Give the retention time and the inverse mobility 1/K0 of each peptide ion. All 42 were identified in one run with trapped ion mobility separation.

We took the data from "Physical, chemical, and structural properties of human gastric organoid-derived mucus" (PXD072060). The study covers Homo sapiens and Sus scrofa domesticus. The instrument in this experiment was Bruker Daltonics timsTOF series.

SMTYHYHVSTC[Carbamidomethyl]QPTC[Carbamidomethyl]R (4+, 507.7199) RT 21.0 min; 1/K0 = 0.804
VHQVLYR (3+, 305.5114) RT 10.5 min; 1/K0 = 0.664
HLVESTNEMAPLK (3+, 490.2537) RT 24.5 min; 1/K0 = 0.843
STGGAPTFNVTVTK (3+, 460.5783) RT 28.5 min; 1/K0 = 0.770
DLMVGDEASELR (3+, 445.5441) RT 32.4 min; 1/K0 = 0.738
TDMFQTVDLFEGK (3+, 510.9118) RT 52.3 min; 1/K0 = 0.754
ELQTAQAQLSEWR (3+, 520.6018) RT 33.5 min; 1/K0 = 0.779
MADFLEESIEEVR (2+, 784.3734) RT 50.8 min; 1/K0 = 0.997
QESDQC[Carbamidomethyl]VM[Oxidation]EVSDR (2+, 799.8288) RT 19.2 min; 1/K0 = 0.968
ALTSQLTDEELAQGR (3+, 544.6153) RT 31.3 min; 1/K0 = 0.811
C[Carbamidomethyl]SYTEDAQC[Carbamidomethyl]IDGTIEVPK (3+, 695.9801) RT 37.3 min; 1/K0 = 0.905
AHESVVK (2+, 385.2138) RT 2.1 min; 1/K0 = 0.757
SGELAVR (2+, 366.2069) RT 8.5 min; 1/K0 = 0.688
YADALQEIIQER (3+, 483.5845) RT 44.7 min; 1/K0 = 0.773
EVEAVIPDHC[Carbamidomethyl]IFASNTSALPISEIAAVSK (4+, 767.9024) RT 62.8 min; 1/K0 = 0.948
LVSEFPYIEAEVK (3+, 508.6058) RT 46.7 min; 1/K0 = 0.772
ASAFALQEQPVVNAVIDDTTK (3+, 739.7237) RT 54.5 min; 1/K0 = 0.863
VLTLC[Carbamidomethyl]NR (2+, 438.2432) RT 16.1 min; 1/K0 = 0.763
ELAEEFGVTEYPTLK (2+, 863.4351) RT 44.6 min; 1/K0 = 1.035
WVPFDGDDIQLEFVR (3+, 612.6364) RT 61.1 min; 1/K0 = 0.836
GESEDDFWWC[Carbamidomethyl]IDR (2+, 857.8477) RT 48.9 min; 1/K0 = 0.983
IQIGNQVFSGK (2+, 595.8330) RT 30.3 min; 1/K0 = 0.919
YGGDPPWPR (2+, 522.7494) RT 24.3 min; 1/K0 = 0.794
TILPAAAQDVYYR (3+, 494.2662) RT 38.0 min; 1/K0 = 0.801
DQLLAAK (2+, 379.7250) RT 11.8 min; 1/K0 = 0.725
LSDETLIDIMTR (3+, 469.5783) RT 52.2 min; 1/K0 = 0.731
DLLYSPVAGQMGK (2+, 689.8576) RT 36.4 min; 1/K0 = 0.939
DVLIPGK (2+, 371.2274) RT 18.4 min; 1/K0 = 0.710
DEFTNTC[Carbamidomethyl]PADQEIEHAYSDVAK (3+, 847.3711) RT 43.2 min; 1/K0 = 0.907
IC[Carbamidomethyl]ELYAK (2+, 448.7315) RT 15.4 min; 1/K0 = 0.799
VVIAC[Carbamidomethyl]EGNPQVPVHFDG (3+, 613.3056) RT 40.0 min; 1/K0 = 0.810
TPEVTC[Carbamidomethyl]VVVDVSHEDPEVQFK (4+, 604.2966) RT 48.7 min; 1/K0 = 0.812
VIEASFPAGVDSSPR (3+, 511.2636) RT 32.2 min; 1/K0 = 0.820
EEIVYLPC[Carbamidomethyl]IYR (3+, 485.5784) RT 47.4 min; 1/K0 = 0.764
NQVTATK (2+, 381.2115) RT 2.0 min; 1/K0 = 0.725
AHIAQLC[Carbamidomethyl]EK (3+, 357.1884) RT 11.7 min; 1/K0 = 0.685
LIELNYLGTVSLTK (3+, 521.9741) RT 53.5 min; 1/K0 = 0.787
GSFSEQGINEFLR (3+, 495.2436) RT 43.9 min; 1/K0 = 0.772
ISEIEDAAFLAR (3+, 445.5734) RT 39.4 min; 1/K0 = 0.724
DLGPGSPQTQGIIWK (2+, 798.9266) RT 38.5 min; 1/K0 = 0.986
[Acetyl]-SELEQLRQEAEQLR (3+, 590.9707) RT 50.7 min; 1/K0 = 0.814
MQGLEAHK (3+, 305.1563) RT 7.1 min; 1/K0 = 0.642